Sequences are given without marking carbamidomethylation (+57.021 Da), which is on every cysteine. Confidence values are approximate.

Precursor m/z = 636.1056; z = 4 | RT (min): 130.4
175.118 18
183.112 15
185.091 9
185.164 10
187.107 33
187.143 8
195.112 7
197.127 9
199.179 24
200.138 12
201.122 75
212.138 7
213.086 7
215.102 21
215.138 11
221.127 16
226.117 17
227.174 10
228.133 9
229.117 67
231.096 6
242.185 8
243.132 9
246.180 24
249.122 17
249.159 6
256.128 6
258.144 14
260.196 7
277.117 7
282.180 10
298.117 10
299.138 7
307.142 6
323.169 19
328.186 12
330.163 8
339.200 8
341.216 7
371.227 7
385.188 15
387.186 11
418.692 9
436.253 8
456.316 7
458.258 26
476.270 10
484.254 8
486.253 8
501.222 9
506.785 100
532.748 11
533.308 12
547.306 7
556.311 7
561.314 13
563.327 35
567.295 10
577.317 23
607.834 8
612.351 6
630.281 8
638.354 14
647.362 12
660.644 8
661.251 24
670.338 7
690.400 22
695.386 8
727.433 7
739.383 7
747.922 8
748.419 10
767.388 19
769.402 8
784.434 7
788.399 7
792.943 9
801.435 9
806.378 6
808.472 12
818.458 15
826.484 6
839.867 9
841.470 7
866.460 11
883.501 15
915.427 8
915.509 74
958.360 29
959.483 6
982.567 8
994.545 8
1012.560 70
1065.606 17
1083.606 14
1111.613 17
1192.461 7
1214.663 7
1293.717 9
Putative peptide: VETGVLKPGMVVTFAPPQLTTEVK
Reliability: high
Modified residues: none | Chemical formula: C116H193N27O34S | Calculated monoisotopic mass: 2540.3924 Da | Mass error: +0.4 ppm | Order taken from the database: V1-E2, L6-K7, P8-V11, V12-F14, A15-P16, T21-E22, V23-K24
Peak identities:
mz,ion
187.143,LT-CO internal
195.112,PP internal
197.127,LT-H2O internal
201.122,a2
213.086,ET-H2O internal
215.138,LT internal
221.127,TF-CO internal
226.117,PQ internal
229.117,b2
231.096,ET internal
242.185,LK internal
246.180,y2
249.122,TF internal
258.144,TGV internal
323.169,PPQ internal
330.163,b3
339.200,PQL internal
371.227,TGVL internal
385.188,PGMV internal
387.186,b4
436.253,PPQL internal
458.258,y8^2+
476.270,y4
484.254,PGMVV internal
486.253,b5
547.306,b11-H2O^2+
556.311,b11^2+
577.317,y5
647.362,b13-H2O^2+
670.338,PQLTTE internal
690.400,y6
727.433,b7
801.435,y7-NH3
818.458,y7
915.509,y8
1083.606,y10
1111.613,b11
1293.717,b13-H2O

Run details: The sample was sourced from Sparus aurata. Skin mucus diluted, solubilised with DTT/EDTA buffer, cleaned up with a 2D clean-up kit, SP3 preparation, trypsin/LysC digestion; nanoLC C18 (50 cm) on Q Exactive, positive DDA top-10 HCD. Experimental condition: material: skin mucus; treatment: hypoxia. The proteins were cleaved with trypsin. Mass spectrometer: Q Exactive.